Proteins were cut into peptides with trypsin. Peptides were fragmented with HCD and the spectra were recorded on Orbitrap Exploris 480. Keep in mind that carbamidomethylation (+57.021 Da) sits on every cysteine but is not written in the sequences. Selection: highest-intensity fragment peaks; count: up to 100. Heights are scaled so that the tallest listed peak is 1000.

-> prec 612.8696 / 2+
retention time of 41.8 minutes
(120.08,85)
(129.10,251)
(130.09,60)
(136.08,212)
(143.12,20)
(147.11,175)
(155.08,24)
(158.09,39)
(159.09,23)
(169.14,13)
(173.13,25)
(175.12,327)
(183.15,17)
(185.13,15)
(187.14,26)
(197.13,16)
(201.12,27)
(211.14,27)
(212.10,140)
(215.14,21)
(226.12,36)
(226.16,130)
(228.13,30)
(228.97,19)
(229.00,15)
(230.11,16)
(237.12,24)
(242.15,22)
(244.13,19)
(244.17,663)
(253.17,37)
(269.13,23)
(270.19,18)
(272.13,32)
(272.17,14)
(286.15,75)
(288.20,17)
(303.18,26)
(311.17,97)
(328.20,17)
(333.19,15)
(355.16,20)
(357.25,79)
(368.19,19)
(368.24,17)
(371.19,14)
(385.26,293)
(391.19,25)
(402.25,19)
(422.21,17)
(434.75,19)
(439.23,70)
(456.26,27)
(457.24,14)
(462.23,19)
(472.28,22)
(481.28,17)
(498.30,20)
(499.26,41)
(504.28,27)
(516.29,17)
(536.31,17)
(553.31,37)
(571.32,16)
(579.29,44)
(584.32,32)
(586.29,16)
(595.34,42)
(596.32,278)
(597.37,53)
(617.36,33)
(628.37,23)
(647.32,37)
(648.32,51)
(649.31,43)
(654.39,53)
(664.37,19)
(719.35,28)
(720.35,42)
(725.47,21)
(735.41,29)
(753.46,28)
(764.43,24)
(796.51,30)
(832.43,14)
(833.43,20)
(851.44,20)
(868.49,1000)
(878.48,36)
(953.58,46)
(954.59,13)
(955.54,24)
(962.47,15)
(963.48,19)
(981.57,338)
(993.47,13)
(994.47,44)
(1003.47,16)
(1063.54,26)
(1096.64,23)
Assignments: 147.11 = y1; 244.17 = y2; 357.25 = y3; 472.28 = y4; 628.37 = y6; 955.54 = y9; 270.19 = b2; 498.30 = b4; 597.37 = b5; 654.39 = b6; 753.46 = b7; 868.49 = b8; 434.75 = b8²⁺; 981.57 = b9; 129.10 = y1-H2O; 130.09 = y1-NH3; 226.16 = y2-H2O; 253.17 = b2-NH3; 368.19 = b3-NH3; 481.28 = b4-NH3; 725.47 = a7; 953.58 = a9; 183.15 = internal LP-CO; 211.14 = internal LP; 272.13 = internal GVD; 371.19 = internal VGVD
Candidate: LRDIVGVDLPK
Match probability: 99%
Close rivals: none found
Molecular formula: C55H97N15O16; Calculated monoisotopic mass: 1223.7238 Da; Mass error: +0.7 ppm; Bonds covered: 8 of 10; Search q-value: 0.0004; Neutral mass: 1223.725 Da; Residues whose order the peaks leave open: L1-R2, D3-I4